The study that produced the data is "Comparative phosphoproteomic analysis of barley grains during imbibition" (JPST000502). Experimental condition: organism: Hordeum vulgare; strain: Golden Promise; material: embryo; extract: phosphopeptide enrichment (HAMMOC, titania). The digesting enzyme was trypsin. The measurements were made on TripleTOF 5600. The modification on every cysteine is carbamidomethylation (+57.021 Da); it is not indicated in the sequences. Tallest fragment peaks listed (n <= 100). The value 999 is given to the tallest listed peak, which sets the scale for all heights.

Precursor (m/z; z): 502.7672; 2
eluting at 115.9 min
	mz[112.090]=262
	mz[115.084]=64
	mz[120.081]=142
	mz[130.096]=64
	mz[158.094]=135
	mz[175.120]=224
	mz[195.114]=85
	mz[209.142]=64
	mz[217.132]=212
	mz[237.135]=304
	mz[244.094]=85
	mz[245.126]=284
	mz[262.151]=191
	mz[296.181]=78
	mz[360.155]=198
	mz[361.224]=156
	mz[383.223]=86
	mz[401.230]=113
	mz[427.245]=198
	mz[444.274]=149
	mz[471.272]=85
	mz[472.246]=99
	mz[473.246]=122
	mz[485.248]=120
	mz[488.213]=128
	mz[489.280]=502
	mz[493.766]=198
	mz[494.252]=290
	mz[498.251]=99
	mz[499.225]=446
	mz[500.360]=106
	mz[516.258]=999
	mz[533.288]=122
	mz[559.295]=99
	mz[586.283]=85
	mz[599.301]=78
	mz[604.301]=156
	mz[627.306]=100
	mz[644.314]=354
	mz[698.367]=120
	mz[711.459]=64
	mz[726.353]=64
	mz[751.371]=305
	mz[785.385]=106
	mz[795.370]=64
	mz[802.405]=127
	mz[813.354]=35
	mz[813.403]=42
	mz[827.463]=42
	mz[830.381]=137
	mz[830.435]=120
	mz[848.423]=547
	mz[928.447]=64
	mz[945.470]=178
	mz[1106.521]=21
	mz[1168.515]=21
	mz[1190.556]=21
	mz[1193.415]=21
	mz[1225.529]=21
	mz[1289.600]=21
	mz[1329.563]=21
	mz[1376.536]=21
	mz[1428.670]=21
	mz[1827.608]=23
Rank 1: RPFDQVSR (near certain)
Molecular formula: C43H69N15O13
Peptide ends: one end was not made by the enzyme
Order taken from the database: none
Fragment matches: 120.08 -> F immonium | 158.09 -> y(1)-NH3+ | 175.12 -> y(1)+ | 237.14 -> b(2)-NH3+ | 244.09 -> internal DQ | 245.13 -> y(2)-NH3+ | 262.15 -> y(2)+ | 360.16 -> internal PFD | 361.22 -> y(3)+ | 383.22 -> b(3)-H2O+ | 401.23 -> b(3)+ | 471.27 -> y(4)-H2O+ | 472.25 -> y(4)-NH3+ | 488.21 -> internal PFDQ | 489.28 -> y(4)+ | 493.77 -> parent-H2O++ | 494.25 -> parent-NH3++ | 498.25 -> b(4)-H2O+ | 499.23 -> b(4)-NH3+ | 516.26 -> b(4)+ | 586.28 -> y(5)-H2O+ | 604.30 -> y(5)+ | 644.31 -> b(5)+ | 726.35 -> b(6)-NH3+ | 751.37 -> y(6)+ | 813.40 -> b(7)-NH3+ | 848.42 -> y(7)+